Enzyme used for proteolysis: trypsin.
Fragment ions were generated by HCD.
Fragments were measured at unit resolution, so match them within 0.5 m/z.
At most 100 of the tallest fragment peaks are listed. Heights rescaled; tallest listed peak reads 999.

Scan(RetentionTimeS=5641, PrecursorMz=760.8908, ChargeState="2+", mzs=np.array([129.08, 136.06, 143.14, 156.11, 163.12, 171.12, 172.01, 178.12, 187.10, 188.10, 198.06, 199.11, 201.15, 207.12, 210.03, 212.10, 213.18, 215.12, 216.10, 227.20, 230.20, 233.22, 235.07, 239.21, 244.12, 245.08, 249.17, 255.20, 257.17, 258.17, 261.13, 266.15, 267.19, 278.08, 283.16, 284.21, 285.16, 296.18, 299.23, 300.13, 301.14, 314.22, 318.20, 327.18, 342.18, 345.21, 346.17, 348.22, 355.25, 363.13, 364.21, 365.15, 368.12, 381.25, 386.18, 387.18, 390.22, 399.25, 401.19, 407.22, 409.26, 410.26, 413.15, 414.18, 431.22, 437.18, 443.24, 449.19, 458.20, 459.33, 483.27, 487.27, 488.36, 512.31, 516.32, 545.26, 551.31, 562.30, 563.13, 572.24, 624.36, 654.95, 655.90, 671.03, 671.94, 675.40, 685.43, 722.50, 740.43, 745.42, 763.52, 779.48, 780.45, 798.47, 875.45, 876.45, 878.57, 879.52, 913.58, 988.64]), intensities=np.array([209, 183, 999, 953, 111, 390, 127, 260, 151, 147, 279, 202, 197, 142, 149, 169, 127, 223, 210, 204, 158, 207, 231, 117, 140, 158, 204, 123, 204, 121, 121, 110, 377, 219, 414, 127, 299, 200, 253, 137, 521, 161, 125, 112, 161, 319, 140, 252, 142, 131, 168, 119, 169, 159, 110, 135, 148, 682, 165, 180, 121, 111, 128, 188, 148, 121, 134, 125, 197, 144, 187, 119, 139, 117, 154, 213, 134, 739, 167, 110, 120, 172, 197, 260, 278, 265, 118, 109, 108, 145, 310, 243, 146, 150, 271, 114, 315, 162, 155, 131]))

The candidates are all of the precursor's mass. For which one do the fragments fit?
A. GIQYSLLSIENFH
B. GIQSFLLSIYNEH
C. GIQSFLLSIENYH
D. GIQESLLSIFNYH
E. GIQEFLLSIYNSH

Answer: B
Count of matched b and y ions: 4 for A, 11 for B, 9 for C, 6 for D and 4 for E.

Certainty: 0.99
Ion assignments: Y immonium = 136.06; a(2) = 143.14; y(1) = 156.11; b(2) = 171.12; y(2)-H2O = 267.19; y(2) = 285.16; b(3) = 299.23; b(4) = 386.18; y(3) = 399.25; b(5)-NH3 = 516.32; y(4)-NH3 = 545.26; y(4) = 562.30; y(4) 13C = 563.13; y(5) = 675.40; y(7) = 875.45; y(7) 13C = 876.45; y(8) = 988.64